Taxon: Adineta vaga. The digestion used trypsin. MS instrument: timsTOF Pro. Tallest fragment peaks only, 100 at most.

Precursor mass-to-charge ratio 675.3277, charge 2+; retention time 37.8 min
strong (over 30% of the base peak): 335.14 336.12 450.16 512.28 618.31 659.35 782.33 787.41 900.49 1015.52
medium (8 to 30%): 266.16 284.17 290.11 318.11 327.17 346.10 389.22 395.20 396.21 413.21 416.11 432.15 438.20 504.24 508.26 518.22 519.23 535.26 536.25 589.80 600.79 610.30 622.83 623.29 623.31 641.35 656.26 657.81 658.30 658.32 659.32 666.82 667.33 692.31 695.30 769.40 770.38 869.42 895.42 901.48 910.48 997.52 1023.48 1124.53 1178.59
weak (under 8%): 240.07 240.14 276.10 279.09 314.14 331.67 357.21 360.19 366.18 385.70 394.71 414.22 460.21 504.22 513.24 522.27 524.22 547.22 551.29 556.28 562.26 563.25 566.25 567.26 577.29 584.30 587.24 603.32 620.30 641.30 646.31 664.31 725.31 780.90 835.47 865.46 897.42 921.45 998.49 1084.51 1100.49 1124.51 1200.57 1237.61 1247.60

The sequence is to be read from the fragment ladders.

Precursor m/z = 675.3277, charge = 2+, neutral mass = 1348.641 Da.

With water plus a proton (19.018) as the starting point, the y ladder from the C-terminus reads:
y2 284.17: +265.15 = a gap consistent with H + K
y3 413.21: +129.04 = E
y4 512.28: +99.07 = V
y5 659.35: +147.07 = F
y6 787.41: +128.06 = Q
y7 900.49: +113.08 = L/I
y8 1015.52: +115.03 = D
y9 1178.59: +163.07 = Y
Subtracting the last y ion from MH+: 171.06 = a gap consistent with G + N

The b series is read from the N-terminus and starts from a proton (1.007):
b? 335.14: +334.13 = a gap (residues unknown)
b? 450.16: +115.02 = D
b? 563.25: +113.09 = L/I

What the steps support is <171.06>YDLQFVE<265.15>; they leave the rest open. Each L may be isoleucine.

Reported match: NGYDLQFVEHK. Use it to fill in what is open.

171.06 Da is NG, whose residues add up to 171.064.
265.15 Da is HK, whose residues add up to 265.154.
Peptide mass: 1348.641 Da (calculated).

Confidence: 0.99
Ions assigned: 266.16 [y2-H2O], 284.17 [y2], 318.11 [b3-NH3], 335.14 [b3], 336.12 [int. GYD], 366.18 [int. VEH], 385.70 [y6-NH3++], 395.20 [y3-H2O], 413.21 [y3], 432.15 [b4-H2O], 450.16 [b4], 504.24 [int. DLQF], 508.26 [y8++], 512.28 [y4], 513.24 [int. FVEH], 563.25 [b5], 589.80 [y9++], 618.31 [y10++], 641.35 [y5-H2O], 659.35 [y5], 666.82 [parent-NH3++], 769.40 [y6-H2O], 770.38 [y6-NH3], 787.41 [y6], 900.49 [y7], 997.52 [y8-H2O], 998.49 [y8-NH3], 1015.52 [y8], 1178.59 [y9]